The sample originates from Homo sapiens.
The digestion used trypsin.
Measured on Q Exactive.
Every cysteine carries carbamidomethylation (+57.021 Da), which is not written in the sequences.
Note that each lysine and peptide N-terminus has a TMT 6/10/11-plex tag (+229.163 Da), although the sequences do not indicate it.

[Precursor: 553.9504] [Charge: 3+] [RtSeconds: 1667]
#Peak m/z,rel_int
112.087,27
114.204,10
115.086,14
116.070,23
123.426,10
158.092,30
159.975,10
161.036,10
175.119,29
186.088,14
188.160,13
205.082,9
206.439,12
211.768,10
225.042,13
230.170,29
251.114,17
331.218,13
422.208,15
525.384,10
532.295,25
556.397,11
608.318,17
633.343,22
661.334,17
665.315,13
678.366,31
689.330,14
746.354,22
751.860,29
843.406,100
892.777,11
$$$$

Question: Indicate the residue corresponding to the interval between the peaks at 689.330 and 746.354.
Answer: Difference 57.024, in line with glycine (G) (residue mass 57.021).

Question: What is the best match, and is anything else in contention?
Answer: TSNERPGSGQGQGR - 0.99

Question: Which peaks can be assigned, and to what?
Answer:
m/z 175.12: y1
m/z 689.33: y7
m/z 746.35: y8
m/z 843.41: y9
m/z 422.21: y9++
m/z 665.32: y13++
m/z 331.22: b1
m/z 532.30: b3
m/z 661.33: b4
m/z 158.09: y1-NH3
m/z 633.34: a4
m/z 186.09: int(GQ)
m/z 112.09: R-NH3 immonium
m/z 230.17: intact tag

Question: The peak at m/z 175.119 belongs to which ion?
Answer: The m/z 175.119 peak is y1, meaning the last residue (R), charge 1+.

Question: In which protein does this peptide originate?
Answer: Smad nuclear-interacting protein 1 (SNIP1, Q8TAD8), residues 152 to 165.

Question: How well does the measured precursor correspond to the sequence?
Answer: The theoretical value, m/z 553.9502, yields a relative error of +0.4 ppm.